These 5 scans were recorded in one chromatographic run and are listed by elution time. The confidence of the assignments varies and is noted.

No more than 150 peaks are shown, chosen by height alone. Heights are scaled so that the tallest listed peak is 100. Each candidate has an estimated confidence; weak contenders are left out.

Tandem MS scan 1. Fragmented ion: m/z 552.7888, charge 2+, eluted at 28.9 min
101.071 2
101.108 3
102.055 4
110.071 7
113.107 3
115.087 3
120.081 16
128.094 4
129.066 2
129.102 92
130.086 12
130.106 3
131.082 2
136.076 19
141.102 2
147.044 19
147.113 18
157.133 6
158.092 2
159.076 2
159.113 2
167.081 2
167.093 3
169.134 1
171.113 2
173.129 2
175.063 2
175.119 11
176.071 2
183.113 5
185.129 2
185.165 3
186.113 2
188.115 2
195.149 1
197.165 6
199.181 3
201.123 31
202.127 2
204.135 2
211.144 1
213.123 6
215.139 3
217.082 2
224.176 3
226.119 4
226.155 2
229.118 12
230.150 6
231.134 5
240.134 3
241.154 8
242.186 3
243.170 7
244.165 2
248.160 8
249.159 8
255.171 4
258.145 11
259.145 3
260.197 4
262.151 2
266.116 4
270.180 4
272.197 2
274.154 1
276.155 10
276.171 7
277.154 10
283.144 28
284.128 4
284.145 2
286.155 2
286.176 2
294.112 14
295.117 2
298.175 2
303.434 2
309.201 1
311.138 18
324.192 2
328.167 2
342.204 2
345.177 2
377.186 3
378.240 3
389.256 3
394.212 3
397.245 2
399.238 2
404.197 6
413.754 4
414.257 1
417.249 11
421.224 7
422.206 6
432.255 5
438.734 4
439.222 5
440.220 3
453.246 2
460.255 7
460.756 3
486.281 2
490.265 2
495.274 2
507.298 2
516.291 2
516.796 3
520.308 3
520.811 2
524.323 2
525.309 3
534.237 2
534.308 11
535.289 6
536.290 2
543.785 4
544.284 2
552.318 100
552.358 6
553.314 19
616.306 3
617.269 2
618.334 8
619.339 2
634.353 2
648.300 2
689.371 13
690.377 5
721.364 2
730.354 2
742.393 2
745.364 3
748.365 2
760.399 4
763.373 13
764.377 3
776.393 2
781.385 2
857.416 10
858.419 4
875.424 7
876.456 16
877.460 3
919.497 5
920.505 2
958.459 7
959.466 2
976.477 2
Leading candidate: DLLFRDD(-h2o)TK (prob. 0.60); alternatively DLLFRDDT(-h2o)K (prob. 0.25); alternatively anything else (prob. 0.15)
Same sequence; the site is what is uncertain.
Fragment matches for the leading candidate:
* 101.108 = immonium K
* 120.081 = immonium F
* 129.102 = y1-H2O
* 130.086 = y1-NH3
* 130.106 = y1-H2O isotope
* 147.113 = y1
* 201.123 = a2
* 202.127 = a2 isotope
* 229.118 = b2
* 230.150 = y2-H2O
* 231.134 = y2-NH3
* 248.160 = y2
* 324.192 = b3-H2O
* 342.204 = b3
* 345.177 = y3
* 438.734 = y7^2+
* 495.274 = y8^2+
* 543.785 = precursor-H2O^2+
* 544.284 = precursor-H2O^2+ isotope
* 616.306 = y5
* 742.393 = b6-H2O
* 745.364 = y6-H2O
* 760.399 = b6
* 763.373 = y6
* 764.377 = y6 isotope
* 857.416 = b7
* 858.419 = b7 isotope
* 876.456 = y7
* 877.460 = y7 isotope
* 958.459 = b8
* 959.466 = b8 isotope

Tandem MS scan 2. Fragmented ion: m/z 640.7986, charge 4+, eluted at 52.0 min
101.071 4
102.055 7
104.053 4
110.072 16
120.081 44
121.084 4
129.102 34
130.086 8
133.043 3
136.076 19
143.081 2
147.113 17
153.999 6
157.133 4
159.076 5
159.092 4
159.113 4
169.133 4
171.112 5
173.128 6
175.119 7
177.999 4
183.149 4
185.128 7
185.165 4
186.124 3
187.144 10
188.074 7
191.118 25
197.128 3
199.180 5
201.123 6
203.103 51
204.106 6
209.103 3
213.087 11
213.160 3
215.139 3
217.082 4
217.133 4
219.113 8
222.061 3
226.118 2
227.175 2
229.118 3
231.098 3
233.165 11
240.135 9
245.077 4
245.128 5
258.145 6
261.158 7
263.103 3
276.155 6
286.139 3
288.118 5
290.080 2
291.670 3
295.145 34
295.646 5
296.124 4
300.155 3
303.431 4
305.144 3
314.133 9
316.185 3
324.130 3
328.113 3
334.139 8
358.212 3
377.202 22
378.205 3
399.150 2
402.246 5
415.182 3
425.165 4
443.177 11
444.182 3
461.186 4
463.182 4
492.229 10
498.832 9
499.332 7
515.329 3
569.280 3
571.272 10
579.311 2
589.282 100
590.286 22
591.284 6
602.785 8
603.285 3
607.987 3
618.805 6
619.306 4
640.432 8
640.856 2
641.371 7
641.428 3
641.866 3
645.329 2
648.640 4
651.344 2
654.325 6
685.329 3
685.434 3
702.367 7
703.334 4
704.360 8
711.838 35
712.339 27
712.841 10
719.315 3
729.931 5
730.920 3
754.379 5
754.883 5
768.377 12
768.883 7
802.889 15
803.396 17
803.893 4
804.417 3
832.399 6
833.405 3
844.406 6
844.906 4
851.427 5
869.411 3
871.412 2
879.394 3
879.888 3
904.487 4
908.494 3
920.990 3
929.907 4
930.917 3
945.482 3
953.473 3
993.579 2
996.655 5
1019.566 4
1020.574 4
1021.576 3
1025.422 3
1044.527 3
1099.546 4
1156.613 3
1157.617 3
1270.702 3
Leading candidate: AFDEKLFTFHADIC(cys)TLPDTEK (prob. 0.90)
Fragment matches:
* 102.055 = immonium E
* 110.072 = immonium H
* 120.081 = immonium F
* 121.084 = immonium F isotope
* 129.102 = y1-H2O
* 130.086 = y1-NH3
* 147.113 = y1
* 187.144 = internal TL-CO
* 191.118 = a2
* 197.128 = internal TL-H2O
* 201.123 = internal DI-CO
* 203.103 = internal TE-CO
* 204.106 = internal TE-CO isotope
* 209.103 = internal HA
* 213.087 = internal PD
* 215.139 = internal TL
* 217.082 = internal DT
* 219.113 = b2
* 229.118 = internal DI
* 231.098 = internal TE
* 233.165 = internal LF-CO
* 245.077 = internal DE
* 258.145 = y2-H2O
* 261.158 = internal LF
* 263.103 = internal FD
* 276.155 = y2
* 286.139 = y5-H2O^2+
* 295.145 = y5^2+
* 295.646 = y5^2+ isotope
* 296.124 = internal PDT-H2O
* 300.155 = internal ADI
* 314.133 = internal PDT
* 324.130 = internal HAD
* 334.139 = b3
* 377.202 = y3
* 378.205 = y3 isotope
* 443.177 = internal PDTE
* 444.182 = internal PDTE isotope
* 463.182 = b4
* 492.229 = y4
* 571.272 = y5-H2O
* 589.282 = y5
* 590.286 = y5 isotope
* 591.284 = y5 2nd isotope
* 618.805 = b10^2+
* 619.306 = b10^2+ isotope
* 654.325 = b11^2+
* 702.367 = y6
* 704.360 = b6
* 711.838 = b12^2+
* 712.339 = b12^2+ isotope
* 712.841 = b12^2+ 2nd isotope
* 768.377 = b13^2+
* 768.883 = b13^2+ isotope
* 851.427 = b7
* 879.394 = b14^2+
* 879.888 = b14^2+ isotope
* 929.907 = b15^2+
* 1025.422 = y8
* 1099.546 = b9

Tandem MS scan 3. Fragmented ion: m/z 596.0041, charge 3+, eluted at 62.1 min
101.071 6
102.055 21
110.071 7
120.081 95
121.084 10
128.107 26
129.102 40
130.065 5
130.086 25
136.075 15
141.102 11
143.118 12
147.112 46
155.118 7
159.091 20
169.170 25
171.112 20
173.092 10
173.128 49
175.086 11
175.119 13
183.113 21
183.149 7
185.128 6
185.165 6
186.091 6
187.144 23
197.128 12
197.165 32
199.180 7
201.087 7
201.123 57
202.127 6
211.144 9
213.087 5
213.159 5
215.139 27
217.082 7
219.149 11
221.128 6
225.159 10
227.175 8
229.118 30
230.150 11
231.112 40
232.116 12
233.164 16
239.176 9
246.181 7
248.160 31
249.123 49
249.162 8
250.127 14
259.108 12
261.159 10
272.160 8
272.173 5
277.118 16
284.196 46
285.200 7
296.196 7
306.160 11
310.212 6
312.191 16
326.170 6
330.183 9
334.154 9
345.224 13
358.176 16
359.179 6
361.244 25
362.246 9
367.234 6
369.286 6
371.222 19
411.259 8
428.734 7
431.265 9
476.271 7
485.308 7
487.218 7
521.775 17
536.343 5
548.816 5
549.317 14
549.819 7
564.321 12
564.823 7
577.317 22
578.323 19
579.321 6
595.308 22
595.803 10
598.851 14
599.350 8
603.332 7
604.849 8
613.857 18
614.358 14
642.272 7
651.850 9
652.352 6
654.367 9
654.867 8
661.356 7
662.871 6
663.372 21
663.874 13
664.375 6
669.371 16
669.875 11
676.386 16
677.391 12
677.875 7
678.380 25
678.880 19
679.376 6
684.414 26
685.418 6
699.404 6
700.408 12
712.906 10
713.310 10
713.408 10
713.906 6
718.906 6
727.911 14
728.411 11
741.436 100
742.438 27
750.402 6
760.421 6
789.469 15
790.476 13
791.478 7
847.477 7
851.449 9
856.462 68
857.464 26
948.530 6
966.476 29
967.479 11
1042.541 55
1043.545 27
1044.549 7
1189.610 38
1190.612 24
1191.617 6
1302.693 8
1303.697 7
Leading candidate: VTIGLLFWDGPGK(cam)GLR (prob. 0.70); alternatively anything else (prob. 0.30)
Fragment matches:
* 120.081 = immonium F
* 121.084 = immonium F isotope
* 159.091 = immonium W
* 173.128 = a2
* 175.119 = y1
* 183.113 = b2-H2O
* 201.123 = b2
* 202.127 = b2 isotope
* 272.160 = internal TIG
* 284.196 = internal IGL
* 285.200 = internal IGL isotope
* 296.196 = b3-H2O
* 345.224 = y3
* 428.734 = y8^2+
* 431.265 = internal GLLF
* 521.775 = y9^2+
* 651.850 = y11^2+
* 652.352 = y11^2+ isotope
* 684.414 = y6
* 685.418 = y6 isotope
* 741.436 = y7
* 742.438 = y7 isotope
* 856.462 = y8
* 857.464 = y8 isotope
* 1042.541 = y9
* 1043.545 = y9 isotope
* 1044.549 = y9 2nd isotope
* 1189.610 = y10
* 1190.612 = y10 isotope
* 1191.617 = y10 2nd isotope
* 1302.693 = y11
* 1303.697 = y11 isotope

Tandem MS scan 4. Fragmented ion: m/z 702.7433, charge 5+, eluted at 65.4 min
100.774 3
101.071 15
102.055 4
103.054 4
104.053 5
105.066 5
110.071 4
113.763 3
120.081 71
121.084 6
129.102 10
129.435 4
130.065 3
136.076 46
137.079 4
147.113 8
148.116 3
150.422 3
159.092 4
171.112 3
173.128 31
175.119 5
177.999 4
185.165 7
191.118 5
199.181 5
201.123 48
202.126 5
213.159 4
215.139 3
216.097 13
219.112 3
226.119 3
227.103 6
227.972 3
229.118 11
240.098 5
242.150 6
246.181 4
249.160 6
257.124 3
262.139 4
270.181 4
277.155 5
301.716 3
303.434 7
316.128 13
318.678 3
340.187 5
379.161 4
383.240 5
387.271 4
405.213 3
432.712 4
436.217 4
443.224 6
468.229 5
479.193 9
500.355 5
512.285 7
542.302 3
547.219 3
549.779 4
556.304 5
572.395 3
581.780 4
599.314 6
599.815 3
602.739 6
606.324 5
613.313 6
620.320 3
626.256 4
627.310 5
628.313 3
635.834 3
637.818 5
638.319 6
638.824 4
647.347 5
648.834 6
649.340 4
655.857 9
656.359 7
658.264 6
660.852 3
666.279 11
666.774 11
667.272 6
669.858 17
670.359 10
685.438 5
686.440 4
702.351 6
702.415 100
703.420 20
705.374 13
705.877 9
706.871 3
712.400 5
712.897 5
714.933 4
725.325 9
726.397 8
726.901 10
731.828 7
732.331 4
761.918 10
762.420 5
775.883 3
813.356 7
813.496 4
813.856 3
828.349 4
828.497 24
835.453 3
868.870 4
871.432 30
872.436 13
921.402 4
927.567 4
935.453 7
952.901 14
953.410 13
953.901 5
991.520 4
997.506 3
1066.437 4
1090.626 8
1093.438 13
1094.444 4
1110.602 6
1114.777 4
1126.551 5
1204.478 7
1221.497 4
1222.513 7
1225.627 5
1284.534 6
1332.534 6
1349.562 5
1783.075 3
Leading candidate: DLGEEHFKGLVLIAFSQYLQQC(cys)PFDEHVK (prob. 0.90)
Fragment matches:
* 101.071 = immonium Q
* 102.055 = immonium E
* 110.071 = immonium H
* 120.081 = immonium F
* 121.084 = immonium F isotope
* 129.102 = y1-H2O
* 136.076 = immonium Y
* 137.079 = immonium Y isotope
* 147.113 = y1
* 171.112 = internal LG
* 185.165 = internal LV-CO
* 191.118 = internal AF-CO
* 201.123 = a2
* 202.126 = a2 isotope
* 213.159 = internal LV
* 216.097 = internal SQ
* 219.112 = internal AF
* 229.118 = b2
* 242.150 = internal LQ
* 246.181 = y2
* 249.160 = internal YL-CO
* 257.124 = internal QQ
* 270.181 = internal GLV
* 277.155 = internal YL
* 379.161 = internal SQY
* 383.240 = y3
* 405.213 = internal QYL
* 436.217 = y7^2+
* 512.285 = y4
* 547.219 = y8^2+
* 602.739 = y9-NH3^2+
* 613.313 = b11^2+
* 626.256 = internal PFDEH
* 627.310 = y5
* 628.313 = y5 isotope
* 660.852 = b12-H2O^2+
* 666.279 = y10-H2O^2+
* 669.858 = b12^2+
* 670.359 = b12^2+ isotope
* 725.325 = internal PFDEHV
* 726.397 = b13^2+
* 726.901 = b13^2+ isotope
* 731.828 = y11^2+
* 732.331 = y11^2+ isotope
* 761.918 = b14^2+
* 762.420 = b14^2+ isotope
* 813.356 = y12^2+
* 813.856 = y12^2+ isotope
* 828.349 = b7
* 835.453 = b15^2+
* 868.870 = y13-NH3^2+
* 871.432 = y7
* 872.436 = y7 isotope
* 1093.438 = y8
* 1094.444 = y8 isotope
* 1126.551 = b10
* 1204.478 = y9-NH3
* 1221.497 = y9
* 1225.627 = b11
* 1332.534 = y10-NH3
* 1349.562 = y10

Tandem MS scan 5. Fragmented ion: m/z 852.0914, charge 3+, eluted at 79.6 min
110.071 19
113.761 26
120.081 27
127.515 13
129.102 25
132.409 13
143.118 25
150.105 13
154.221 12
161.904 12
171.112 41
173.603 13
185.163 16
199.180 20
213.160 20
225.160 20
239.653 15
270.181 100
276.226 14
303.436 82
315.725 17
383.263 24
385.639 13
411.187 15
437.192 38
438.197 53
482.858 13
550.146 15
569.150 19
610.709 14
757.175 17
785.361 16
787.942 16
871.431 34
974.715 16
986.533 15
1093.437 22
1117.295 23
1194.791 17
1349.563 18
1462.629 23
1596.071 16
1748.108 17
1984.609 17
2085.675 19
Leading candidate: GLVLIAFSQYLQQC(cys)PFDEHVK (prob. 0.40); alternatively anything else (prob. 0.60)
Fragment matches:
* 110.071 = immonium H
* 120.081 = immonium F
* 129.102 = y1-H2O
* 143.118 = a2
* 171.112 = b2
* 270.181 = b3
* 383.263 = b4
* 871.431 = y7
* 1093.437 = y8
* 1349.563 = y10
* 1462.629 = y11

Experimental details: Species listed for the study: Homo sapiens and Mycobacterium tuberculosis H37Rv. Sample details: material: exhaled breath condensate; extract: total protein, trypsin digest. Proteins were proteolysed with trypsin. Which instrument? Q Exactive HF-X.